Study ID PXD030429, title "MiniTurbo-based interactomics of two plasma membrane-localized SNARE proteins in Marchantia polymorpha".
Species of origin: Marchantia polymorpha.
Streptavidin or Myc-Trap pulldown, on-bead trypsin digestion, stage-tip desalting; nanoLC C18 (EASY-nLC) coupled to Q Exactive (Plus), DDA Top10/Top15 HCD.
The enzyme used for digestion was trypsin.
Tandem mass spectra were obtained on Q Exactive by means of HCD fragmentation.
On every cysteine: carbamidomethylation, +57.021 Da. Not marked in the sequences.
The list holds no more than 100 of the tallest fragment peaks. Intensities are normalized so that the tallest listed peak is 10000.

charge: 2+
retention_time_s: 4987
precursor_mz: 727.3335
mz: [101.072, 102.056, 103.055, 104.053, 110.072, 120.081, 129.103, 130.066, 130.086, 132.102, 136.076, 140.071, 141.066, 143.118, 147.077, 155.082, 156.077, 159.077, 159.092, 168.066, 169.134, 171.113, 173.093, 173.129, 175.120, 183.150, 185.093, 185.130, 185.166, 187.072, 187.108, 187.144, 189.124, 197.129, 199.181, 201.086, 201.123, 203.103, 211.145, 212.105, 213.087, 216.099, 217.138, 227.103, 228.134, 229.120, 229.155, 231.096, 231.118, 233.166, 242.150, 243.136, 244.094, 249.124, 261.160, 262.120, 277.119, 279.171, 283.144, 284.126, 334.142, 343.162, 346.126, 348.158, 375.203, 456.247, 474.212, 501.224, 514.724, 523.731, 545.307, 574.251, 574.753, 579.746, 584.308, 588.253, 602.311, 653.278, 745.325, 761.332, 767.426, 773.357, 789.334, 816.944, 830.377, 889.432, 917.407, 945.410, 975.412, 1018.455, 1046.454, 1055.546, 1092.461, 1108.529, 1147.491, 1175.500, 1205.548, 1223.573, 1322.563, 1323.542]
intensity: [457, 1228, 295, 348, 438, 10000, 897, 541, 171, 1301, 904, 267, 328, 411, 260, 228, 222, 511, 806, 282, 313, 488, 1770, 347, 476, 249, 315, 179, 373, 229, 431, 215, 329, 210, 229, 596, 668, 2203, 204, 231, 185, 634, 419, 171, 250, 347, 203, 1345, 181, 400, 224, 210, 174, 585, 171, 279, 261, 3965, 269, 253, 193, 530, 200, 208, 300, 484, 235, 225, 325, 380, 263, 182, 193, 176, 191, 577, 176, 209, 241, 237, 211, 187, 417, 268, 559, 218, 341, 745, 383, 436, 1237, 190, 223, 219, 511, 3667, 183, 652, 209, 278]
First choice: TEDGTREWAEFL
Est. probability: 99%
Runners-up: none close
Modified residues: none; Monoisotopic mass: 1452.6521 Da; Matched intensity: 60%; Backbone bonds with an ion: 7 of 11; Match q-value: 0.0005; Termini: one end was not made by the enzyme; Stretches of unproven order: T1-E2, G4-E7
Interpreted peaks: immonium F (120.081), y2 (279.171), b10 (1175.500), a2 (203.103), internal-AE-28 (173.093), b2 (231.096), y1 (132.102), b9 (1046.454), immonium E (102.056), immonium W (159.092), y10 (1223.573), internal-AE (201.086), internal-EF-28 (249.124), b10^2 (588.253), internal-GT (159.077), a9 (1018.455), b7 (789.334), b8 (975.412), b9^2 (523.731), internal-GT-18 (141.066), b9-18^2 (514.724), internal-EF (277.119), b11 (1322.563), b11-17^2 (653.278), internal-AEF (348.158), b3 (346.126), b2-18 (213.087), y10-18 (1205.548), b10-17^2 (579.746), y2-18 (261.160)